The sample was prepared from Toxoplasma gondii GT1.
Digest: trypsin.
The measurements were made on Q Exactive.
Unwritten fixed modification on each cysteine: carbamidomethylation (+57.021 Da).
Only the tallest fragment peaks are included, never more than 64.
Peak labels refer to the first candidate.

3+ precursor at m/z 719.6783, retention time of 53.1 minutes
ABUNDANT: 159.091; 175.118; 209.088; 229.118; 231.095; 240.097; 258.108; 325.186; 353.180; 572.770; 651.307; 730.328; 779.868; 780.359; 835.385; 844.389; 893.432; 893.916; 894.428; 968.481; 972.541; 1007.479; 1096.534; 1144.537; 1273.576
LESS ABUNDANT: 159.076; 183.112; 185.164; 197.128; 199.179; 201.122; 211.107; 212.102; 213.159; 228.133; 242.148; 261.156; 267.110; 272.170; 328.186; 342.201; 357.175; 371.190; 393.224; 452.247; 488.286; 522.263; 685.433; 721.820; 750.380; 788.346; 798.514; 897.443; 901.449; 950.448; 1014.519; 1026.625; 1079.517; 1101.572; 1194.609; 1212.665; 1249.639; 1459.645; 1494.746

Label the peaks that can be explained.
159.091  W immonium
175.118  y1
185.164  internal-IV-CO
201.122  internal-VE-CO
211.107  internal-VE-H2O
213.159  internal-IV
228.133  internal-NL
229.118  internal-VE
240.097  b2-H2O
242.148  internal-QI
258.108  b2
267.110  internal-EH
328.186  internal-VEV
342.201  internal-IVE
353.180  b3-H2O
357.175  internal-NLE
371.190  b3
393.224  y3
452.247  b4-H2O
522.263  y4
572.770  y9²⁺
651.307  y5
721.820  y11-NH3²⁺
730.328  y11²⁺
779.868  y12²⁺
780.359  y6
835.385  y13-H2O²⁺
844.389  y13²⁺
893.432  y7
893.916  y14²⁺
950.448  y15²⁺
1007.479  y8
1144.537  y9
1273.576  y10
1459.645  y11

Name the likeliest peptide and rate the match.
EQIVEVWEHNLEEEFAR
Confidence: 99%
Close rivals: none

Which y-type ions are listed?
y1, y3, y4, y5, y6, y7, y8, y9, y10, y11, y12, y13, y14 and y15.

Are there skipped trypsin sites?
No missed sites.